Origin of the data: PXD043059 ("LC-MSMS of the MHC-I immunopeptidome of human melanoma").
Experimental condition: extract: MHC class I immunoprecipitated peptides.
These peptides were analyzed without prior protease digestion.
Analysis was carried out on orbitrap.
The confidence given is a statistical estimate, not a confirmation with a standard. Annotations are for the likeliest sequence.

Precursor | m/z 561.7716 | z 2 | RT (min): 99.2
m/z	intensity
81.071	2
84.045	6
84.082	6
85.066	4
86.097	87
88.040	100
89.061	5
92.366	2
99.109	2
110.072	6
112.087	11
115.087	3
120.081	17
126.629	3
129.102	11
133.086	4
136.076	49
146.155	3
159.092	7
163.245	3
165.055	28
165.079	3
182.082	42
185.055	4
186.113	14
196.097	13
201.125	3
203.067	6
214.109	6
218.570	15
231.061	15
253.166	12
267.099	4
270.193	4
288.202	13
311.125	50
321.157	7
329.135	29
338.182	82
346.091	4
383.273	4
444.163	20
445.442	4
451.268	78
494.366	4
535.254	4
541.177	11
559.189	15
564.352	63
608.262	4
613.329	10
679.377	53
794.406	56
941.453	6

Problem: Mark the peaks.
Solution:
ion	m/z
Imm-L/I	86.097
Imm-D	88.040
Imm-H	110.072
Imm-Y	136.076
y1	182.082
LS internal	201.125
b3	338.182
y3	444.163
b4	451.268
y4-18	541.177
y4	559.189
b5	564.352
b6	679.377
b8	941.453

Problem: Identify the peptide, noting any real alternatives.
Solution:
1. HLSLIDMMY - 0.99

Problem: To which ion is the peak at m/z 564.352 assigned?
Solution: m/z 564.352 corresponds to b5, i.e. the first 5 residues (HLSLI), charge 1+.